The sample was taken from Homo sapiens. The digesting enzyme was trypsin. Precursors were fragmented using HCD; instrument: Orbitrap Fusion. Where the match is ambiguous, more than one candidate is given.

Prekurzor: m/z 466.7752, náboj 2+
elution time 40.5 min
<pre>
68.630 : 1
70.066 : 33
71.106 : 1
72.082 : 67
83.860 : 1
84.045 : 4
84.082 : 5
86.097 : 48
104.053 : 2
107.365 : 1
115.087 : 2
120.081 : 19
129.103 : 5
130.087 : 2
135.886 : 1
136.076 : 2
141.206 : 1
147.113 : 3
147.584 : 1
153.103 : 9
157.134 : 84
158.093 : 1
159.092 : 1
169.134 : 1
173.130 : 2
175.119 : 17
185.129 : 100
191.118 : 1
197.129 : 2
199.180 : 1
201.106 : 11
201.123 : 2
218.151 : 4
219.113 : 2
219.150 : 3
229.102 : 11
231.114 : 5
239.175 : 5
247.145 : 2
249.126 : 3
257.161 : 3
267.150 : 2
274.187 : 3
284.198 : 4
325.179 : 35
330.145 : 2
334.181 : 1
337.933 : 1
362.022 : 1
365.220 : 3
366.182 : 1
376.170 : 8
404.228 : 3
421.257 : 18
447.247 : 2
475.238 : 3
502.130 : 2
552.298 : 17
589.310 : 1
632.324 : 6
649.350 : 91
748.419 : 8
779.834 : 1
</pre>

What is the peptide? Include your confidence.
ALVPMFVR, 0.99

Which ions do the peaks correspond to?
immonium P at 70.066; immonium V at 72.082; immonium L/I at 86.097; immonium M at 104.053; immonium F at 120.081; a2+ at 157.134; y1-NH3+ at 158.093; VP-CO internal at 169.134; y1+ at 175.119; b2+ at 185.129; VP internal at 197.129; PM-CO internal at 201.106; FV-CO internal at 219.150; PM internal at 229.102; FV internal at 247.145; y2-NH3+ at 257.161; y2+ at 274.187; b3+ at 284.198; y5++ at 325.179; PMF internal at 376.170; y3-NH3+ at 404.228; y3+ at 421.257; VPMF internal at 475.238; y4+ at 552.298; y5-NH3+ at 632.324; y5+ at 649.350; y6+ at 748.419

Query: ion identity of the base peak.
The peak at m/z 185.129 is the ion b2+, which here means the first 2 residues (AL), charge 1+.

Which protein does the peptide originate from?
NADPH--cytochrome P450 reductase (POR, P16435), residues 507 to 514.